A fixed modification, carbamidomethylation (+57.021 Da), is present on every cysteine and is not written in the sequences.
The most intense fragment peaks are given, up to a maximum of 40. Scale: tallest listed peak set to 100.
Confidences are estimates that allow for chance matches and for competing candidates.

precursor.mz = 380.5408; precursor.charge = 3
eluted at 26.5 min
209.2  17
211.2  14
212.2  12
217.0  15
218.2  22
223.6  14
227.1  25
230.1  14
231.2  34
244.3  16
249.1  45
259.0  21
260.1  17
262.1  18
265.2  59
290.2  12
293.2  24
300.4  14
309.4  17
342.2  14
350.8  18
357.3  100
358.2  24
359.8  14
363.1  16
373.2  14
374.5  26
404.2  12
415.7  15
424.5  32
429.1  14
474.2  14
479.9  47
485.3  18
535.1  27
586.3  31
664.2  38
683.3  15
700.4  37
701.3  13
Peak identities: y2+ 260.1; y3+ 357.3; y4+ 485.3; y5+ 586.3; y6+ 700.4; y6++ 350.8; y7++ 424.5; a2+ 265.2; y3+ isotope 358.2; y6+ isotope 701.3
Peptide call: YEFNTKPIK (confident)
Theoretical neutral mass: 1138.6023 Da | Error: -1.5 ppm | Share of listed intensity explained: 37% | Bonds covered: 6 of 8 | Protein: Uncharacterized protein (zpdR, S5DTQ0) | Position in protein: 52-60 | Protein's organism: Bacillus subtilis | Stretches of unproven order: Y1-E2, I8-K9

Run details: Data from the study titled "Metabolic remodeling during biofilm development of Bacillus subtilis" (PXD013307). The biological source of the sample is Bacillus subtilis subsp. subtilis NCIB 3610 = ATCC 6051 = DSM 10. Recorded for this sample: strain: NCIB 3610; material: pellicle biofilm cells; time: 32 h. Protein digestion was performed with trypsin. Fragmentation was done with HCD. Fragments were measured at unit resolution, so match them within 0.5 m/z.